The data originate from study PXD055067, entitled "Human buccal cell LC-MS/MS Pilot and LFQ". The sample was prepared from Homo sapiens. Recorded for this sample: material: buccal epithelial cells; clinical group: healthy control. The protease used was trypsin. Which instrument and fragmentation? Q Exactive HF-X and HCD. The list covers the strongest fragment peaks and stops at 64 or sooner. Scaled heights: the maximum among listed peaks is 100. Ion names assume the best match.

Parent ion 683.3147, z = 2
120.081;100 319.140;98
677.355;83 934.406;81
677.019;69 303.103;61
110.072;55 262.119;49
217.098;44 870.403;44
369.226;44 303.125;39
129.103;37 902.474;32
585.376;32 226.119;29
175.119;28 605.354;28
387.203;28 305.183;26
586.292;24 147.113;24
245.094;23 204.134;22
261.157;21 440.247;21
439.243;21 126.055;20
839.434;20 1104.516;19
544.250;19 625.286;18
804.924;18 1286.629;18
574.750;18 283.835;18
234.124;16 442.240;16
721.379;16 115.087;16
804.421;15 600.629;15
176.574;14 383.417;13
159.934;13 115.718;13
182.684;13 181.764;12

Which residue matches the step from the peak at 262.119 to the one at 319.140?
The separation is 57.021, consistent with glycine (G) at residue mass 57.021.

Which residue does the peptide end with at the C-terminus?
Lysine, symbol K.

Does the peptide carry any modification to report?
Yes, it is modified: oxidation on M7.

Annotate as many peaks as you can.
m/z 110.072: immonium H
m/z 120.081: immonium F
m/z 129.103: y1-H2O
m/z 147.113: y1
m/z 204.134: y2
m/z 234.124: a2
m/z 245.094: b2-NH3
m/z 262.119: b2
m/z 305.183: y3
m/z 319.140: b3
m/z 442.240: y4
m/z 544.250: y11-NH3^2
m/z 586.292: y6
m/z 870.403: y9-CH4SO
m/z 934.406: y9
m/z 1104.516: y11

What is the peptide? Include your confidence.
FNGLSNM(+15.99)GSHTGK 99%